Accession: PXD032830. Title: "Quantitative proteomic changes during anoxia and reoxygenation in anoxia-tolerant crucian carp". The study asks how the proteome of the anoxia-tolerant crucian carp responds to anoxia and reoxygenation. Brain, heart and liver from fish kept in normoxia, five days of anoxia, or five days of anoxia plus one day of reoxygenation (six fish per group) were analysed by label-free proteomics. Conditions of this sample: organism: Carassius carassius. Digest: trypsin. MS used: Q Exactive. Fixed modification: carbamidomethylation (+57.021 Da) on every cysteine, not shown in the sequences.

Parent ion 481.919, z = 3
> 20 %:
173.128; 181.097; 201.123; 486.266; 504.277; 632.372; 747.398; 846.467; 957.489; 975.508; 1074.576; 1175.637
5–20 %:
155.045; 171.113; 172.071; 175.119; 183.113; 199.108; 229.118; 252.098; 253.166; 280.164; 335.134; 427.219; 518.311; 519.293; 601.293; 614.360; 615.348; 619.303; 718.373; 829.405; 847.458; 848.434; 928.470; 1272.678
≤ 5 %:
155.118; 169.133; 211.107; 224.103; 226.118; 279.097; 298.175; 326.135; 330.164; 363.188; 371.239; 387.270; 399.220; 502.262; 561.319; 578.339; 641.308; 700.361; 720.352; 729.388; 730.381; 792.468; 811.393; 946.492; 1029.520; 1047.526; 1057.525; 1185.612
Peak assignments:
- 363.19: y3
- 519.29: y4
- 632.37: y5
- 747.40: y6
- 846.47: y7
- 975.51: y8
- 1074.58: y9
- 1272.68: y11
- 172.07: b2
- 502.26: y4-NH3
- 614.36: y5-H2O
- 615.35: y5-NH3
- 729.39: y6-H2O
- 155.05: b2-NH3
- 252.10: b3-NH3
- 171.11: int PT-CO
- 173.13: int TV-CO
- 181.10: int PT-H2O
- 183.11: int TV-H2O
- 199.11: int PT
- 201.12: int TV
- 211.11: int VE-H2O
- 229.12: int VE
- 280.16: int PTV-H2O
- 298.18: int PTV
- 330.16: int TVE
- 371.24: int LRT
- 427.22: int PTVE
- 486.27: int DLRT
Rank 1: GNPTVEVDLRTDK
Conf.: 0.99
Modifications: none | Theoretical neutral mass: 1442.7365 Da | Intensity explained: 69% | Bonds covered: 8 of 12